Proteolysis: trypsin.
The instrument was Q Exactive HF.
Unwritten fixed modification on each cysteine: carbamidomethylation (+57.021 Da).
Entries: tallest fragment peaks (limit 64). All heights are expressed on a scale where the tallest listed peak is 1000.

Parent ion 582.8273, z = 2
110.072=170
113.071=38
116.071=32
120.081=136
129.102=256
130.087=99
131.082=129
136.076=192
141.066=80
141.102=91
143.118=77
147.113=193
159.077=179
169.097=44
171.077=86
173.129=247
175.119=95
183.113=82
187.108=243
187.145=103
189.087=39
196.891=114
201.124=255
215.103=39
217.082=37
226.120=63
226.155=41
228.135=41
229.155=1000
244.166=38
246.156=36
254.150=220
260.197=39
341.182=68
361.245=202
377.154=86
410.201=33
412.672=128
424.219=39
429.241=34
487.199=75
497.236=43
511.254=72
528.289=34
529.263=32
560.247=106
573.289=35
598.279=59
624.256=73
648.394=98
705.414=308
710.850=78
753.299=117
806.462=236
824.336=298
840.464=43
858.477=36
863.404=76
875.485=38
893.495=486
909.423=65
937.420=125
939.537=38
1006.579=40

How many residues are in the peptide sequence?
12 residues long.

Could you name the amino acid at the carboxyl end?
Lysine (K).

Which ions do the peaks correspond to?
- 129.102: y1-H2O
- 130.087: y1-NH3
- 131.082: a2
- 141.066: b2-H2O
- 147.113: y1
- 159.077: b2
- 244.166: a3
- 254.150: b3-H2O
- 260.197: y2
- 341.182: b4-H2O
- 361.245: y3
- 648.394: y6
- 705.414: y7
- 806.462: y8
- 875.485: y9-H2O
- 893.495: y9
- 1006.579: y10

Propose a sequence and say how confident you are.
ASLSTGSTVTIK
Match probability: 99%